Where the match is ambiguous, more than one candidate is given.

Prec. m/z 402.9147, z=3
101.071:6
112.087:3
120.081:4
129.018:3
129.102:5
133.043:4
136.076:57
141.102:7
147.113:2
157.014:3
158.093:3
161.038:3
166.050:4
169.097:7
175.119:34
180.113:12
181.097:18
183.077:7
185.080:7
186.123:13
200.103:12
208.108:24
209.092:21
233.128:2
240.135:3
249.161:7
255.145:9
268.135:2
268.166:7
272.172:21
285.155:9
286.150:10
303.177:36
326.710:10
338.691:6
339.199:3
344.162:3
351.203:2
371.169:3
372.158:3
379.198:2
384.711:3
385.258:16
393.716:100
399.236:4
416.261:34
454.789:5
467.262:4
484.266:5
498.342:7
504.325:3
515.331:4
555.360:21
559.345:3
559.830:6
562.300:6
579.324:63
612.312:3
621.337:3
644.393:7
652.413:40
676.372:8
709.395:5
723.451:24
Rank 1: AQVK(cam)APGILPR (confidence 0.90)
Modifications: carbamidomethylation on K4 | Chemical formula: C54H95N17O14 | Theoretical neutral mass: 1205.7244 Da | Intensity explained: 31% | Taxon: Saccharomyces cerevisiae | Measured neutral mass: 1205.722 Da | Stretches of unproven order: A1-Q2
Marked peaks:
101.071 imm(Q)
112.087 imm(R-NH3)
158.093 y1-NH3
175.119 y1
183.077 b2-NH3
200.103 b2
255.145 y2-NH3
268.166 internal-PGI
272.172 y2
326.710 y6^2
385.258 y3
454.789 y8^2
467.262 b4-NH3
498.342 y4
504.325 y9^2
555.360 y5
652.413 y6
709.395 b7
723.451 y7

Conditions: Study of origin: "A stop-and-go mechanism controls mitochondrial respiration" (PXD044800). Sample origin: Saccharomyces cerevisiae. The sample: material: mitochondria. The proteins were cleaved with trypsin. Instrument of acquisition: Orbitrap Exploris 480.